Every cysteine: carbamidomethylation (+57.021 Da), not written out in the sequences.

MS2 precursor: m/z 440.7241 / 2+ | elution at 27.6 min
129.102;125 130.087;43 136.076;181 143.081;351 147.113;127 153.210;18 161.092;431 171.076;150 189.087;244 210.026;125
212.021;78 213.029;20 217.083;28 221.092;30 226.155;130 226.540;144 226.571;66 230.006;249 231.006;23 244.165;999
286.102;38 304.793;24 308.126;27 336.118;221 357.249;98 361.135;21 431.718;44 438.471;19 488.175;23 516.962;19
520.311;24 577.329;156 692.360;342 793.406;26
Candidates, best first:
1. STN(deam)GYLPK (99%)
PTMs: deamidation on N3
Error: -0.2 ppm
Matched intensity: 74%
Bond coverage: 7 of 7
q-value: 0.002
Order taken from the database: none
Interpreted peaks: y1-H2O = 129.102, y1-NH3 = 130.087, immonium Y = 136.076, y1 = 147.113, a2 = 161.092, b2-H2O = 171.076, b2 = 189.087, int TN(deam) = 217.083, int GY = 221.092, y2-H2O = 226.155, y2 = 244.165, b3-H2O = 286.102, int N(deam)GY = 336.118, y3 = 357.249, b4 = 361.135, parent-H2O++ = 431.718, y4 = 520.311, y5 = 577.329, y6 = 692.360, y7 = 793.406

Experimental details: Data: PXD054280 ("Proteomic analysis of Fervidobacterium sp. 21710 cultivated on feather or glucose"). The sample: organism: Fervidobacterium sp; strain: DSM 21710; genome: CP126500. Digested with trypsin. MS used: Orbitrap Exploris 480.